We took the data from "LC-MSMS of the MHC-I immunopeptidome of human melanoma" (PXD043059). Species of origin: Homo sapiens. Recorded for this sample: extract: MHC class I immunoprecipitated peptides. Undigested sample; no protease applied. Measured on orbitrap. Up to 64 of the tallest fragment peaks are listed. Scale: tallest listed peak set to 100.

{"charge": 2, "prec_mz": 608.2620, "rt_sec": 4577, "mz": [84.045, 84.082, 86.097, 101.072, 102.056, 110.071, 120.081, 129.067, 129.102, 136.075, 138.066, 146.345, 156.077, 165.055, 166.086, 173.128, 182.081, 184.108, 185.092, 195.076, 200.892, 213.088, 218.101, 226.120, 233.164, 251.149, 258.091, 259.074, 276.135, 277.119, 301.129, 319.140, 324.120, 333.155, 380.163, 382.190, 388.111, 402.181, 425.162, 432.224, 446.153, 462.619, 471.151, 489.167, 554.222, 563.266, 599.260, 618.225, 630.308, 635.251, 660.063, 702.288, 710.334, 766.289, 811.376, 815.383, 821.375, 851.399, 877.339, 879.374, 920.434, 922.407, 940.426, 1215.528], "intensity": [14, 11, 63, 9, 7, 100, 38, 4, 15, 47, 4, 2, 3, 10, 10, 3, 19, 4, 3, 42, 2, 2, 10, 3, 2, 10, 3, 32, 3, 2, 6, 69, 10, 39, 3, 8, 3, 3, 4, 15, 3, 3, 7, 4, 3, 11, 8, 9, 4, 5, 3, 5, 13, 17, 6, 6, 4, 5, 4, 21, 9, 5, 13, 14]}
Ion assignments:
mz,ion
84.045,Imm-E-H2O
86.097,Imm-L/I
101.072,a1
102.056,Imm-E
110.071,Imm-H
120.081,Imm-F
136.075,Imm-Y
182.081,y1
251.149,int LH
258.091,b2-H2O
259.074,b2-NH3
301.129,y2-H2O
319.140,y2
380.163,int TFM
382.190,int MLH
388.111,b3-NH3
432.224,y3
489.167,b4-NH3
563.266,y4
599.260,precursor-H2O++
635.251,b5-H2O
710.334,y5
766.289,b6-H2O
811.376,y6
879.374,b7-H2O
922.407,y7-H2O
940.426,y7
Candidate peptides: {"QM(+15.99)ETFMLHY": "very strong"}
PTMs: oxidation on M2
Bonds covered: 7 of 8
Neutral mass: 1214.509 Da
Residues the ladder does not order: Q1-M2